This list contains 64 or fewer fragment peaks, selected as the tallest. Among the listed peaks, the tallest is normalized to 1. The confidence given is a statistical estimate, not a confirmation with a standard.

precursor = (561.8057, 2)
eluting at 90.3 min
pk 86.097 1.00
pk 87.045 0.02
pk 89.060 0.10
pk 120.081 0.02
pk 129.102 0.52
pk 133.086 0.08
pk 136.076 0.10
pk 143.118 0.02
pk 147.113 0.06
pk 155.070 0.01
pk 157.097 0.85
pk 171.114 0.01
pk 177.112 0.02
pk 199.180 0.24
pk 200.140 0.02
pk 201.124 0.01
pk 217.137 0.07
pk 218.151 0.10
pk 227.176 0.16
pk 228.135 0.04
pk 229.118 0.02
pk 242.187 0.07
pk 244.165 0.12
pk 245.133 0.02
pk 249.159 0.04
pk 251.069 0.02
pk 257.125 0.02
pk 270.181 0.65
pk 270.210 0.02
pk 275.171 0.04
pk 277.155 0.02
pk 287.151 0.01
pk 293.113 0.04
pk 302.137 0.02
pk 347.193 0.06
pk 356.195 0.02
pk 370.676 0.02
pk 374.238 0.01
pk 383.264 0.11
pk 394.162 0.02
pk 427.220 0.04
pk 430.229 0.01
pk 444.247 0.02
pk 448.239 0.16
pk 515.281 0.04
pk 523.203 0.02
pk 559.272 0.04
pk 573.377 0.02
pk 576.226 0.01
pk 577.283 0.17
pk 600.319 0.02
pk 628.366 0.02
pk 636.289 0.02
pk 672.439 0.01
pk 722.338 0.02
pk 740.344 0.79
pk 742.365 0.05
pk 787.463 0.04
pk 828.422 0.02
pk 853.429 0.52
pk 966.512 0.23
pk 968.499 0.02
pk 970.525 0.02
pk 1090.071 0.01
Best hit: (carb)-LLIYETEAK
ID confidence: 99%
PTMs: carbamylation on the N-terminus | Calculated mass: 1121.5968 Da | Explained intensity: 86% | Bonds covered: 8 of 8 | From protein: RNA-binding protein 25 (RBM25, P49756) | Neutral mass: 1121.597 Da | Order taken from the database: none
Peak assignments:
- 86.097: L/I immonium
- 129.102: a1
- 136.076: Y immonium
- 147.113: y1
- 157.097: b1
- 199.180: internal LI-CO
- 200.140: y2-H2O
- 201.124: y2-NH3
- 218.151: y2
- 227.176: internal LI
- 242.187: a2
- 249.159: internal IY-CO
- 270.181: b2
- 277.155: internal IY
- 293.113: internal YE
- 302.137: internal TEA
- 347.193: y3
- 370.676: y6^2+
- 383.264: b3
- 394.162: internal YET
- 427.220: y7^2+
- 430.229: y4-H2O
- 448.239: y4
- 523.203: internal YETE
- 559.272: y5-H2O
- 577.283: y5
- 722.338: y6-H2O
- 740.344: y6
- 853.429: y7
- 966.512: y8

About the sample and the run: Species of origin: Homo sapiens. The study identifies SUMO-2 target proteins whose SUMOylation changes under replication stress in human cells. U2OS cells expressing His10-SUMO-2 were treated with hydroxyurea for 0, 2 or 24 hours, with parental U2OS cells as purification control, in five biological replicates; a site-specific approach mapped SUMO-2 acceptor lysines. Sample conditions: strain: U2OS; treatment: hydroxyurea; time: 24 h; extract: His10-SUMO-2 conjugate purification (denaturing). Digestion: trypsin. Precursor fragmentation: HCD.